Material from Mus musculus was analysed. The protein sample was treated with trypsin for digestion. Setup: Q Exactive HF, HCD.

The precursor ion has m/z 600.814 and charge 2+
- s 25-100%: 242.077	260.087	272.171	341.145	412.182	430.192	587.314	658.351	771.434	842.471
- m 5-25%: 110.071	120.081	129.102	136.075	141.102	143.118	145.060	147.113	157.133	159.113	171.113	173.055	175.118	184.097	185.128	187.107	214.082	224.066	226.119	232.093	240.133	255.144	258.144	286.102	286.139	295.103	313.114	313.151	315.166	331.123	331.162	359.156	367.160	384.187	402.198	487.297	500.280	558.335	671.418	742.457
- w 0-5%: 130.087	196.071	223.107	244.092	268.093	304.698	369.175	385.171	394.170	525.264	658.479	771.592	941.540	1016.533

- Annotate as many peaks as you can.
  - y1, 175.118
- y2, 272.171
- y3, 500.280
- y4, 587.314
- y5, 658.351
- y6, 771.434
- y7, 842.471
- y8, 941.540
- b2, 173.055
- b3, 260.087
- b4, 359.156
- b5, 430.192
- y2-NH3, 255.144
- b3-H2O, 242.077
- b4-H2O, 341.145
- b5-H2O, 412.182
- b6-H2O, 525.264
- a2, 145.060
- a3, 232.093
- a4, 331.162
- a5, 402.198
- int(VA-CO), 143.118
- int(AI-CO), 157.133
- int(SV-CO), 159.113
- int(VA), 171.113
- int(AI), 185.128
- int(SV), 187.107
- int(SVA-H2O), 240.133
- int(SVA), 258.144
- int(GSVA), 315.166

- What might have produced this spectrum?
  DGSVAIASK[Succinyl]PR
Match probability: 99%
Next best: none close

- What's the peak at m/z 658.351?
  The annotation at m/z 658.351 is y5, which stands for the last 5 residues (ASKPR), charge 1+.

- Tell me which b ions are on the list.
  b2, b3, b4 and b5.

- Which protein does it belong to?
  Succinyl-CoA:3-ketoacid coenzyme A transferase 1, mitochondrial (Oxct1, Q9D0K2), residues 177 to 187.